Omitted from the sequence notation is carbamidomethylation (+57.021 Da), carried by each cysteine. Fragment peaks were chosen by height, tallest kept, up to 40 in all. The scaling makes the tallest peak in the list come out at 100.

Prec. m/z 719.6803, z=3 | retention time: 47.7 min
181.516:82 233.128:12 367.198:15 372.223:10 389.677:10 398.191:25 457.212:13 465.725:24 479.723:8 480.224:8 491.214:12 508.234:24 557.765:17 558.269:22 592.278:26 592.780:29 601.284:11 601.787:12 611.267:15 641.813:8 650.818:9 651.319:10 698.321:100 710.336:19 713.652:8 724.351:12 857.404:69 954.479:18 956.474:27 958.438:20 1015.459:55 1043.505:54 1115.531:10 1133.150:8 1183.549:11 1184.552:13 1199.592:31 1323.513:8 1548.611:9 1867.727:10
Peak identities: {"367.198": "y3 +YGK", "611.267": "y5 +DE", "710.336": "y6 +V", "857.404": "y7 +F", "956.474": "y8 +V", "1043.505": "y9 +S", "1199.592": "y11 +GV", "698.321": "b7", "398.191": "b8^2 +P", "958.438": "b9 +Y", "479.723": "b9^2", "1015.459": "b10 +G", "508.234": "b10^2", "557.765": "b11^2 +V", "601.284": "b12^2 +S", "650.818": "b13^2 +V", "724.351": "b14^2 +F", "389.677": "b8-17^2", "1183.549": "b12-18", "592.278": "b12-18^2", "641.813": "b13-18^2", "491.214": "int(FVDE)", "480.224": "b9^2 13C", "558.269": "b11^2 13C", "592.780": "b12-18^2 13C", "601.787": "b12^2 13C", "651.319": "b13^2 13C", "1184.552": "b12-18 13C"}
Peptide matches:
1. RPGESGNPYGVSVFVDEYGK (0.99)
Theoretical neutral mass: 2156.0174 Da; Precursor mass error: +0.8 ppm; Explained intensity: 76%; Bond coverage: 10 of 19; From protein: Uncharacterized protein (CHLRE_13g573500v5, A8HSW0); Stretches of unproven order: R1-N7, D16-E17, Y18-K20

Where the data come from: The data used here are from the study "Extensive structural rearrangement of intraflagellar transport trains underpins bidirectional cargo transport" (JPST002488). The specimen is from Chlamydomonas reinhardtii. Protease: trypsin. What were the spectra measured on? Orbitrap Eclipse.